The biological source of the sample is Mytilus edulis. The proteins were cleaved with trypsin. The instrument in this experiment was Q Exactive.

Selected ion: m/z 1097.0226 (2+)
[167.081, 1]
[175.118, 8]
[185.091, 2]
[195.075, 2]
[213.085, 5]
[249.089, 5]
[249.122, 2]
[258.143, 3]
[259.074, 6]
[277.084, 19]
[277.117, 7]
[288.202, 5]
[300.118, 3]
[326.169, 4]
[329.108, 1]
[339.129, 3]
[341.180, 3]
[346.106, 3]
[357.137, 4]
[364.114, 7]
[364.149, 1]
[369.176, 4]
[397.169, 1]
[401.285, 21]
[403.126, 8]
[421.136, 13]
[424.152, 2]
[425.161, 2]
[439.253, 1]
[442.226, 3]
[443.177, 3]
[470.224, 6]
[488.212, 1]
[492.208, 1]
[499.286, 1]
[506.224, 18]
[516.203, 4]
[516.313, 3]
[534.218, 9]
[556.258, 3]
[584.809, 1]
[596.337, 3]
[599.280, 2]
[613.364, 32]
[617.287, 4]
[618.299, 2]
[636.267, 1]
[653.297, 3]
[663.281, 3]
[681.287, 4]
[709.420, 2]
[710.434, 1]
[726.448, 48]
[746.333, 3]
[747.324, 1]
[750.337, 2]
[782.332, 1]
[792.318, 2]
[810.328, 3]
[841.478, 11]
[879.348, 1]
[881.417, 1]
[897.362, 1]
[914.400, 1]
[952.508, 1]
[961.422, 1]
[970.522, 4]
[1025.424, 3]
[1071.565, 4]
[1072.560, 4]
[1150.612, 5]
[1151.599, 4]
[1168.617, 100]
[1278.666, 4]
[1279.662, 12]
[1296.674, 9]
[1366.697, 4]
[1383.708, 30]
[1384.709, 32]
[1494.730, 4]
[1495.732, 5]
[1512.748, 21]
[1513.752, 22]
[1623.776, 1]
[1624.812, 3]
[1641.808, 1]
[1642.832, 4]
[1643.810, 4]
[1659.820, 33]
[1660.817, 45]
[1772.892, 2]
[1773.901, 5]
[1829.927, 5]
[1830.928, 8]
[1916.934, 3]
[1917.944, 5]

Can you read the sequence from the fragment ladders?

From precursor m/z 1097.0226 and charge 2+, the neutral mass comes to 2192.031 Da.

Stepping through the y ions from the C-terminus, beginning from water plus a proton (19.018):
y1 175.118: +156.100 = R
y2 288.202: +113.084 = L/I
y3 401.285: +113.083 = L/I
y4 516.313: +115.028 = D
y5 613.364: +97.051 = P
y6 726.448: +113.084 = L/I
y7 841.478: +115.030 = D
y8 970.522: +129.044 = E
y9 1071.565: +101.043 = T
y10 1168.617: +97.052 = P
y11 1296.674: +128.057 = Q
y12 1383.708: +87.034 = S
y13 1512.748: +129.040 = E
y14 1659.820: +147.072 = F
y15 1772.892: +113.072 = L/I
y16 1829.927: +57.035 = G
The gap from the last y ion to the whole peptide (MH+) is 363.11, which corresponds to a gap that this step does not resolve

b series, read from the N-terminus, starting from a proton (1.007):
b2 277.084: +276.077 = a gap that may be E + M(+15.99) (this step gives no order)
b3 364.114: +87.030 = S
b4 421.136: +57.022 = G
b5 534.218: +113.082 = L/I
b6 681.287: +147.069 = F
b7 810.328: +129.041 = E
b8 897.362: +87.034 = S
b9 1025.424: +128.062 = Q

Putting the steps together: [gap 276.077]SGLFESQPTEDLPDLLR. This is not a full sequence. L = Leu or Ile.

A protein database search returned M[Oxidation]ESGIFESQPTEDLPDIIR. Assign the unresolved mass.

276.077 = M[Oxidation]E (calculated 276.078)
The peptide's calculated mass is 2192.031 Da.

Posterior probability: 0.99
Ion assignments: 175.118 [y1]; 213.085 [b2-CH4SO]; 249.089 [a2]; 249.122 [int(FE-CO)]; 258.143 [int(SGI)]; 259.074 [b2-H2O]; 277.084 [b2]; 277.117 [int(FE)]; 288.202 [y2]; 300.118 [b3-CH4SO]; 326.169 [int(DLP)]; 346.106 [b3-H2O]; 357.137 [b4-CH4SO]; 364.114 [b3]; 364.149 [int(FES)]; 401.285 [y3]; 403.126 [b4-H2O]; 421.136 [b4]; 439.253 [int(LPDI)]; 443.177 [int(PTED)]; 470.224 [b5-CH4SO]; 492.208 [int(FESQ)]; 499.286 [y4-NH3]; 506.224 [a5]; 516.203 [b5-H2O]; 516.313 [y4]; 534.218 [b5]; 556.258 [int(PTEDL)]; 584.809 [y10²⁺]; 596.337 [y5-NH3]; 613.364 [y5]; 617.287 [b6-CH4SO]; 653.297 [a6]; 663.281 [b6-H2O]; 681.287 [b6]; 709.420 [y6-NH3]; 726.448 [y6]; 746.333 [b7-CH4SO]; 782.332 [a7]; 792.318 [b7-H2O]; 810.328 [b7]; 841.478 [y7]; 879.348 [b8-H2O]; 897.362 [b8]; 952.508 [y8-H2O]; 961.422 [b9-CH4SO]; 970.522 [y8]; 1025.424 [b9]; 1071.565 [y9]; 1072.560 [y9 iso1]; 1150.612 [y10-H2O]; 1151.599 [y10-NH3]; 1168.617 [y10]; 1278.666 [y11-H2O]; 1279.662 [y11-NH3]; 1296.674 [y11]; 1383.708 [y12]; 1384.709 [y12 iso1]; 1494.730 [y13-H2O]; 1495.732 [y13-NH3]; 1512.748 [y13]; 1513.752 [y13 iso1]; 1641.808 [y14-H2O]; 1659.820 [y14]; 1660.817 [y14 iso1]; 1772.892 [y15]; 1829.927 [y16]; 1830.928 [y16 iso1]; 1916.934 [y17]; 1917.944 [y17 iso1]